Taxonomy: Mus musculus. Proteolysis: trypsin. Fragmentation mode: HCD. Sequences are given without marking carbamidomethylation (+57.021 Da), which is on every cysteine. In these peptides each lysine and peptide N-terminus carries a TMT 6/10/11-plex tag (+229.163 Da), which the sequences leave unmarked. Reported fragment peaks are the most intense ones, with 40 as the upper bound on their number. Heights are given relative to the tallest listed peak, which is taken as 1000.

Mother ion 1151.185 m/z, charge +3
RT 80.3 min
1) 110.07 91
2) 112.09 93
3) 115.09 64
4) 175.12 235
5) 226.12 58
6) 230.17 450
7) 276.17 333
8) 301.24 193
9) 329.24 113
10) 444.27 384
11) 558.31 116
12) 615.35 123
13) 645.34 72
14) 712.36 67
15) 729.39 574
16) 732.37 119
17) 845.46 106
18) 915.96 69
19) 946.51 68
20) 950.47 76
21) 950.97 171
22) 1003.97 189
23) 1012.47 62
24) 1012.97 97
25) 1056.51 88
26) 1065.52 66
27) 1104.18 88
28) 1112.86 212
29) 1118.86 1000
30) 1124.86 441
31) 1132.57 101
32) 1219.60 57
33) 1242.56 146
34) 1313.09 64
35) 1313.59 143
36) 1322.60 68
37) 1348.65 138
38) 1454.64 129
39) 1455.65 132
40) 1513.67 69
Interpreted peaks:
mz,ion
175.12,y1 +R
276.17,y2 +T
615.35,y5 +PLE
729.39,y6 +N
1242.56,y10
1454.64,y12 +PD
329.24,b1 +V
444.27,b2 +D
558.31,b3 +N
645.34,b4 +S
732.37,b5 +S
845.46,b6 +L
946.51,b7 +T
1132.57,b9 +GE
1219.60,b10 +S
1348.65,b11 +E
915.96,b15++
712.36,y6-NH3
1455.65,y26-H3PO4++
950.47,b16-H3PO4++
1056.51,b18-H3PO4++
1313.09,b22-H3PO4++
301.24,a1
226.12,internal-PQ
110.07,immonium H
112.09,immonium R-NH3
230.17,whole tag
950.97,b16-H3PO4++ isotope
1313.59,b22-H3PO4++ isotope
Sequence: VDNSSLTGESEPQTRS(ph)PDCTHDNPLETR [95%]
Mods: phosphorylation on S16 | Intensity explained: 66% | Bonds covered: 17 of 27 | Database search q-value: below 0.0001 | Protein match: Sodium/potassium-transporting ATPase subunit alpha-3 (Atp1a3, Q6PIC6) | Position in protein: 203-230 | Organism: Mus musculus